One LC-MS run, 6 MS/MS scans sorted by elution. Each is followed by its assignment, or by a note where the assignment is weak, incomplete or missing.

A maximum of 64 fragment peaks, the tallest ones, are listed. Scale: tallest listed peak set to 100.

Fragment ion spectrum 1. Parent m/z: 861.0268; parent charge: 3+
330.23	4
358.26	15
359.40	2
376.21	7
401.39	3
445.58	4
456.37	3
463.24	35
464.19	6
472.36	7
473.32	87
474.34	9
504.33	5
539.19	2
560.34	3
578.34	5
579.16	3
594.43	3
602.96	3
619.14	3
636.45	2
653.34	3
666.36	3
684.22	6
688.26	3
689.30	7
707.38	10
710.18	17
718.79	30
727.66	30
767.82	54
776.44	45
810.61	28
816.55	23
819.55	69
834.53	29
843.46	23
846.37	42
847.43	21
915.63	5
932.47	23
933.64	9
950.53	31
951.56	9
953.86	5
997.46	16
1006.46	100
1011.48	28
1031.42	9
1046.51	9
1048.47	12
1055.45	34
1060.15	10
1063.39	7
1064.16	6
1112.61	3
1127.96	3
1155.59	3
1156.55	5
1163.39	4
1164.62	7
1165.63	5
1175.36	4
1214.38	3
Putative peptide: no peptide assigned

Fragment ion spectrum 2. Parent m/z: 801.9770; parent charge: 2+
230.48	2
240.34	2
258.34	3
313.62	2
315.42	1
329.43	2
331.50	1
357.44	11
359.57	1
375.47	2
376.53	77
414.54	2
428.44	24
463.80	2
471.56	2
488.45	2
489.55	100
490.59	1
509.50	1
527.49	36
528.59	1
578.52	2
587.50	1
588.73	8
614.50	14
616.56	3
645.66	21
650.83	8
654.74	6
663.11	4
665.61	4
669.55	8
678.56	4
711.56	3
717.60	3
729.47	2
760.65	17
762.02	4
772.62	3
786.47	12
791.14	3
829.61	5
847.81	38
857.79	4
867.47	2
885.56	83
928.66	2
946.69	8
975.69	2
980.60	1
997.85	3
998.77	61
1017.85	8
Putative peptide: (tmt)-EEQIRRWK(tmt) (50%); alternatively (tmt)-EEQLRRWK(tmt) (5%)
Peak labels under the best match: 376.53: y1 +K(tmt), 616.56: b3 +(tmt)-EEQ, 729.47: b4 +I, 885.56: b5 +R, 711.56: b4-18, 588.73: a3

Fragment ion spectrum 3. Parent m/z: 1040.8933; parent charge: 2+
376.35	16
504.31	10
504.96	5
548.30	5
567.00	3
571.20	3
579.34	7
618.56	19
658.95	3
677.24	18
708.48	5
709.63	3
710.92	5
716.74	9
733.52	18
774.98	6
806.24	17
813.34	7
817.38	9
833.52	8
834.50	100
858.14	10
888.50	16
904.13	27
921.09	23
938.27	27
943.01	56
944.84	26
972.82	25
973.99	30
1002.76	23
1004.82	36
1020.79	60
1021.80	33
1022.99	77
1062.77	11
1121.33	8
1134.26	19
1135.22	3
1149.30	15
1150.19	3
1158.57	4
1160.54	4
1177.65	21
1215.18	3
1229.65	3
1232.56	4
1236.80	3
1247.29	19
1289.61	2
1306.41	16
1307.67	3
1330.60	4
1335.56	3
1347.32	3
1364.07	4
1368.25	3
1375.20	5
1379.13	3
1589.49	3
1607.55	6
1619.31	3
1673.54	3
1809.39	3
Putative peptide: none found

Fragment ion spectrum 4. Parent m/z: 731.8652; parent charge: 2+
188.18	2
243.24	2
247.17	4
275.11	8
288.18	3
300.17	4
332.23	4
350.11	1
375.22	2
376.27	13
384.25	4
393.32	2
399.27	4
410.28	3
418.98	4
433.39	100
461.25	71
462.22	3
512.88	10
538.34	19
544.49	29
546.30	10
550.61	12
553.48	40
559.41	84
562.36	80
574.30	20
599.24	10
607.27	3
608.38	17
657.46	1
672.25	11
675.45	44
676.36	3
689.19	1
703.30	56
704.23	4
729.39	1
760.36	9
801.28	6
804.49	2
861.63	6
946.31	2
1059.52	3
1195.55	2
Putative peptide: (tmt)-Y(ph)AEDIEGK(tmt) (50%)
Peak labels: 376.27: y1 +K(tmt), 433.39: y2 +G, 562.36: y3 +E, 675.45: y4 +I, 657.46: y4-18, 760.36: a4, 1059.52: a7, 676.36: y4 isotope

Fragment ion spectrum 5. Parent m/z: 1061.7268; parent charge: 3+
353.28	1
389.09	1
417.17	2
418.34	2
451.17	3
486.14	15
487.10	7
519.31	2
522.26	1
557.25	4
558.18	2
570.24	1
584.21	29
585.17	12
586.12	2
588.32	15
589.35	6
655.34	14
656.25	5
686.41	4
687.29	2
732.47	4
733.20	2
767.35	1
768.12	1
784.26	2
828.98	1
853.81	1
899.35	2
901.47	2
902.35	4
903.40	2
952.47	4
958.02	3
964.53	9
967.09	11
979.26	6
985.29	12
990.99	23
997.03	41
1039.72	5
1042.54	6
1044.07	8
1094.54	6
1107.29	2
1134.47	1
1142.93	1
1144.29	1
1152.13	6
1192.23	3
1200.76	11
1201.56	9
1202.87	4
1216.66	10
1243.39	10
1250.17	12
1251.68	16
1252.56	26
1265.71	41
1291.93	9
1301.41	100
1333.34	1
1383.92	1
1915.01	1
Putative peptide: unassigned

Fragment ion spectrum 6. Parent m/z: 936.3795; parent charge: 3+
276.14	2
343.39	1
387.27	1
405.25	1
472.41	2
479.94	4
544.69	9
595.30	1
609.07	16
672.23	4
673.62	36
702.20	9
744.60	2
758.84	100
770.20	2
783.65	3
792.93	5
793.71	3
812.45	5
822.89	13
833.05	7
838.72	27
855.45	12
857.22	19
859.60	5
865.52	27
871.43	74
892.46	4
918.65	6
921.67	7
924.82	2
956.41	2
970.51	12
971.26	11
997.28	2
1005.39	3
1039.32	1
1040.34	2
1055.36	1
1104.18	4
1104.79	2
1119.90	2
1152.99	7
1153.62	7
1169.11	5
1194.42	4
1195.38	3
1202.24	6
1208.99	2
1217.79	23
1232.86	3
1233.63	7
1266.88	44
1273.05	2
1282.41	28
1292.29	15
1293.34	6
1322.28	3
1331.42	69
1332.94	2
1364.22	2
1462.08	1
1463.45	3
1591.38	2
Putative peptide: unassigned

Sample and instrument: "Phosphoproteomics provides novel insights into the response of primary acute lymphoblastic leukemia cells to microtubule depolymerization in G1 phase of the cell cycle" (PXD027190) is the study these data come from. The sample was prepared from Homo sapiens. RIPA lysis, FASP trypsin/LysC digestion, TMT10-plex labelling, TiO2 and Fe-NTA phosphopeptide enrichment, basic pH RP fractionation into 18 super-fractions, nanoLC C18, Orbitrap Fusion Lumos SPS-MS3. Proteolytic enzyme: trypsin. Data were collected on Orbitrap Fusion Lumos. Fragments were measured at unit resolution, so match them within 0.5 m/z.